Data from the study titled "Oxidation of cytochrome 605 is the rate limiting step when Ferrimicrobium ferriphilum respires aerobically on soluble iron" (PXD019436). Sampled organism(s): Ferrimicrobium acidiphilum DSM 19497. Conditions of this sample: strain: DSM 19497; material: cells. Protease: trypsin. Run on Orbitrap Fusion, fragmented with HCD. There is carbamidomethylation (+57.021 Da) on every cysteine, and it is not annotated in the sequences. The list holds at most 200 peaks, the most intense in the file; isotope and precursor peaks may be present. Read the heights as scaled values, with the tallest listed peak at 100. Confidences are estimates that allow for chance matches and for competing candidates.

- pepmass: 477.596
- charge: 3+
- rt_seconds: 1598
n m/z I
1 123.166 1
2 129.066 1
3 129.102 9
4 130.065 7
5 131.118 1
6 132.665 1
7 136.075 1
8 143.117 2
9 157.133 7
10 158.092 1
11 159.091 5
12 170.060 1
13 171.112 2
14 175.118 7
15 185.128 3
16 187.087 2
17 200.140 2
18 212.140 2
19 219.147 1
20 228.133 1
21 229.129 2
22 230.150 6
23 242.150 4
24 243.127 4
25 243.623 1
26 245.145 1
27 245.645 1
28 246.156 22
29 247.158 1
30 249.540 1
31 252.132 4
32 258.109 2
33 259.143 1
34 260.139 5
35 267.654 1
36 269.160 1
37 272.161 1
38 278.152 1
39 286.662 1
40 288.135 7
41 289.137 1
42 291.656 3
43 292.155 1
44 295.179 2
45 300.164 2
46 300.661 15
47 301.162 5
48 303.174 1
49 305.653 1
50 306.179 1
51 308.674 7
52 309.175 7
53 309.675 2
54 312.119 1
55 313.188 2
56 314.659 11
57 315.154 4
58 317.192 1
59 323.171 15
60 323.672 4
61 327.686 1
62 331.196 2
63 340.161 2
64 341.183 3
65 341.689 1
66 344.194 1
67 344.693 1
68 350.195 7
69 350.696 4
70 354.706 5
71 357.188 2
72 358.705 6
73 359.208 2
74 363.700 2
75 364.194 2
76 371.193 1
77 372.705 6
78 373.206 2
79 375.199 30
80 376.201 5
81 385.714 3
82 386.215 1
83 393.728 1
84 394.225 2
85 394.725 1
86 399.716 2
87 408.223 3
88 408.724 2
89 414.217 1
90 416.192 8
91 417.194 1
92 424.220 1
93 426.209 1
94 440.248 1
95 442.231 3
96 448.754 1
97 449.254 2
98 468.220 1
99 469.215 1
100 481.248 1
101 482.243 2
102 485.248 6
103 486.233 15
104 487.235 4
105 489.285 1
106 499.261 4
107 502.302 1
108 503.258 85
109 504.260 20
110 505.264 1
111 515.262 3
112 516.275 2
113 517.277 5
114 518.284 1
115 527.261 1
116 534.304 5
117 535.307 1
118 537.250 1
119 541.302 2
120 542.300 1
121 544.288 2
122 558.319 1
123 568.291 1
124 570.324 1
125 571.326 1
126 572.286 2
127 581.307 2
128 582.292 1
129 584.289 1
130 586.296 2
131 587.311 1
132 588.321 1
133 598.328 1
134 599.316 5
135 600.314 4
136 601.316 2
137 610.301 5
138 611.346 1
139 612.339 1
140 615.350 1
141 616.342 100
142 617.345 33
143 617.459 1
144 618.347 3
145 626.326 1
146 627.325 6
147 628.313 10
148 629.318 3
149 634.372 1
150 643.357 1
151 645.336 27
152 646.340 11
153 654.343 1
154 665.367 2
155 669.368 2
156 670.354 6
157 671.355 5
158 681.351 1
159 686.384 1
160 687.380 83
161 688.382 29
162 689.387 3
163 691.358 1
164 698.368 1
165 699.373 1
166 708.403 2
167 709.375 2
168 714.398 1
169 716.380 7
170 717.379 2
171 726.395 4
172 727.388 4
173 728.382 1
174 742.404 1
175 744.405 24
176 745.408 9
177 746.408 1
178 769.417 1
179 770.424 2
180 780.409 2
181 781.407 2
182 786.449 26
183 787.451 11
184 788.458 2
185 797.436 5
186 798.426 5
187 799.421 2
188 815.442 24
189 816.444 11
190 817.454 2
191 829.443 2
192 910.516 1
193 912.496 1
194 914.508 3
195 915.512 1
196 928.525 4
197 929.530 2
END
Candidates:
1) TKTWQVALQEAR: 99%
Modified residues: none
Chemical formula: C63H103N19O19
Calculated mass: 1429.7678 Da
Share of listed intensity explained: 79%
Cleavages seen: 11 of 11
Protein: Aspartyl/asparaginyl beta-hydroxylase (FEAC_21390, A0A0D8FS92)
Organism: Ferrimicrobium acidiphilum
Measured neutral mass: 1429.766 Da
Order taken from the database: none
Annotation:
616.342 y(5)
503.258 y(4)
687.380 y(6)
617.345 a(5)
375.199 y(3)
688.382 y(6) isotope
645.336 b(5)
786.449 y(7)
744.405 b(6)
815.442 b(7)
246.156 y(2)
504.260 y(4) isotope
323.171 b(5) 2+
486.233 y(4)-NH3
787.451 a(7)
816.444 b(7) isotope
646.340 b(5) isotope
314.659 b(5)-NH3 2+
628.313 b(5)-NH3
745.408 b(6) isotope
416.192 int TWQ
175.118 y(1)
308.674 y(5) 2+
157.133 int AL-CO
288.135 int TW
485.248 y(4)-H2O
230.150 b(2)
372.705 b(6) 2+
670.354 y(6)-NH3
627.325 b(5)-H2O
260.139 int TW-CO
376.201 y(3) isotope
159.091 W immonium
797.436 b(7)-H2O
599.316 y(5)-NH3
517.277 b(4)
671.355 y(6)-NH3 isotope
243.127 y(4)-H2O 2+
323.672 b(5) 2+ isotope
242.150 int LQ
928.525 b(8)
487.235 y(4)-NH3 isotope
726.395 b(6)-H2O
499.261 b(4)-H2O
252.132 y(4) 2+
914.508 y(8)
442.231 int ALQE
515.262 int TWQV
689.387 y(6) 2nd isotope
185.128 int AL
618.347 a(5) isotope
629.318 b(5)-NH3 isotope
408.223 b(7) 2+
364.194 b(6)-NH3 2+
300.164 y(5)-NH3 2+
313.188 b(3)-H2O
817.454 b(7) 2nd isotope
229.129 y(2)-NH3
669.368 y(6)-H2O
357.188 y(3)-H2O
171.112 int VA
331.196 b(3)
363.700 b(6)-H2O 2+
408.724 b(7) 2+ isotope
373.206 b(6) 2+ isotope
544.288 int KTWQ
929.530 b(8) isotope
143.117 int VA-CO
665.367 y(11) 2+
212.140 b(2)-H2O
200.140 int QV-CO
788.458 a(7) isotope
449.254 y(8)-H2O 2+ isotope
258.109 int QE
448.754 y(8)-H2O 2+
158.092 y(1)-NH3
769.417 y(7)-NH3
598.328 y(5)-H2O
518.284 b(4) isotope
915.512 y(8) isotope
344.194 y(6) 2+
371.193 int LQE
746.408 b(6) 2nd isotope
259.143 b(4) 2+
505.264 y(4) 2nd isotope
344.693 y(6) 2+ isotope
247.158 y(2) isotope
417.194 int TWQ isotope
910.516 b(8)-H2O
228.133 int QV
289.137 int TW isotope
393.728 y(7) 2+
489.285 a(4)